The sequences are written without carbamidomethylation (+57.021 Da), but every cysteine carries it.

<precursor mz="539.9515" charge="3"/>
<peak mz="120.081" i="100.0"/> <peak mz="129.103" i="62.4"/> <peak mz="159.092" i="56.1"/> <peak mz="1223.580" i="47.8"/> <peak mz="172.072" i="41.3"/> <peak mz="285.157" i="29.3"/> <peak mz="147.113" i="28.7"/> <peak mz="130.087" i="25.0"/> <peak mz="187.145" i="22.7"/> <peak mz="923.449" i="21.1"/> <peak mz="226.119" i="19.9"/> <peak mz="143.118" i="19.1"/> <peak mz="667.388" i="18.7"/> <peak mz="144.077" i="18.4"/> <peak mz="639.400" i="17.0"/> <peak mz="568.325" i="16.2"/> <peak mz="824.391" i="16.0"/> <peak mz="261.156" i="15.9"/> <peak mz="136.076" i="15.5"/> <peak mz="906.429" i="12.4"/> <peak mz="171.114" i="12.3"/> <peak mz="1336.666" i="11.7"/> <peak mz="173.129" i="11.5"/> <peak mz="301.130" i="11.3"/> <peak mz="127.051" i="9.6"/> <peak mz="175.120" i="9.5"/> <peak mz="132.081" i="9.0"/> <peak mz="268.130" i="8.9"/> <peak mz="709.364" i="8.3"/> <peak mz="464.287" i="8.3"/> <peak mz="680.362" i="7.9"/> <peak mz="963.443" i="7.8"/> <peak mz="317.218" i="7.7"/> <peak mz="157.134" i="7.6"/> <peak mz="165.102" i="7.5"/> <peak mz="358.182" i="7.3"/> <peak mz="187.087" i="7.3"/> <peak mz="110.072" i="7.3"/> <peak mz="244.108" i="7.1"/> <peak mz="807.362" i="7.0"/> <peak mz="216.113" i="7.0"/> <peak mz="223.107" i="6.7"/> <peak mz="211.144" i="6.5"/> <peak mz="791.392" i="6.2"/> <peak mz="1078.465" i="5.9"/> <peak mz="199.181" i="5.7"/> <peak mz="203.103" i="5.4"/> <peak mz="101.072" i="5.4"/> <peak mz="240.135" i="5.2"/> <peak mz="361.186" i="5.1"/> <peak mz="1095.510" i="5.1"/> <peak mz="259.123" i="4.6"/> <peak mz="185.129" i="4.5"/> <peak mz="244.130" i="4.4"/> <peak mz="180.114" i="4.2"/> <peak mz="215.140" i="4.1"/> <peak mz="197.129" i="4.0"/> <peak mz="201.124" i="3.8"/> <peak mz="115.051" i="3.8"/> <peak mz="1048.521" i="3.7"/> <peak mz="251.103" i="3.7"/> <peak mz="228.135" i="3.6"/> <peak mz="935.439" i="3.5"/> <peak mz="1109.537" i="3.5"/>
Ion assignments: y1 147.113 | y3 317.218 | b2 185.129 | y1-H2O 129.103 | y1-NH3 130.087 | y2-NH3 201.124 | a2 157.134
Shortlist:
1. AILMPM[+15.9949]NLAASDGVAK [30%]
2. AILM[+15.9949]PMNLAASDGVAK [30%]
The fragments leave the site open.
Precursor neutral mass: 1616.833 Da
Looks chimeric with: NGLLGGWVDRYENK, charge 3, m/z 540.95; its peaks: b2 172.072 | y2 261.156 | b3 285.157 | y5 709.364 | y6 824.391 | y8 1109.537 | y10 1223.580 | y11 1336.666

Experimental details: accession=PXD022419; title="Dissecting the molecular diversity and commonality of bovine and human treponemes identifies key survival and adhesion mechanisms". Recorded for this sample: material: cell pellet. Proteolysis was carried out with trypsin. For these measurements the instrument was Q Exactive.